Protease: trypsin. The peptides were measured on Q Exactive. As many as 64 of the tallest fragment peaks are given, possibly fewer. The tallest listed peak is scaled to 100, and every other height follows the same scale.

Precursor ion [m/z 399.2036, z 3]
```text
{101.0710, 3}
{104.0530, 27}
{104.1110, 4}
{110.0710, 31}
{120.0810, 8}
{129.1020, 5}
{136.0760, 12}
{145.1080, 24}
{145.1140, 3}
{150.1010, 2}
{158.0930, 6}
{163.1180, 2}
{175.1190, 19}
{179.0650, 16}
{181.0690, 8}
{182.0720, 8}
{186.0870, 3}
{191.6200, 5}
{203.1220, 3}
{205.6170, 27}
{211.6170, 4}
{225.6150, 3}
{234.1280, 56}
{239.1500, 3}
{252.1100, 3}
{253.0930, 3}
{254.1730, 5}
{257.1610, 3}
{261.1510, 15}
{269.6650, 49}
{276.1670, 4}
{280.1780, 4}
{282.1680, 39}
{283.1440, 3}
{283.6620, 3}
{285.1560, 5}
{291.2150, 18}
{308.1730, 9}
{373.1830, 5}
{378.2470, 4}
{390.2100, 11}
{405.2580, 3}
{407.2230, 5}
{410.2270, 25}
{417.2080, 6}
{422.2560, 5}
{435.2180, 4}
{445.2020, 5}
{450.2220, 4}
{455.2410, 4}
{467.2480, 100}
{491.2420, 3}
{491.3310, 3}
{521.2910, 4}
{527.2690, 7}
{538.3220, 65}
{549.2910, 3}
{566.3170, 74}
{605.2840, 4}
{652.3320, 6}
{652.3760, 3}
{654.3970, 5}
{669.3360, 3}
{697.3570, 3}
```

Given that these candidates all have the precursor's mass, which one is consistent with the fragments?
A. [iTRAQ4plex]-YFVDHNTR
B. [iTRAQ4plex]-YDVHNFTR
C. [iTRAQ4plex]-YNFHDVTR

Option A.

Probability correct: 0.99
Marked peaks: 175.1190 y1, 276.1670 y2, 390.2100 y3, 527.2690 y4, 308.1730 b1, 455.2410 b2, 669.3360 b4, 158.0930 y1-NH3, 373.1830 y3-NH3, 280.1780 a1, 110.0710 imm H, 120.0810 imm F, 136.0760 imm Y, 145.1080 intact tag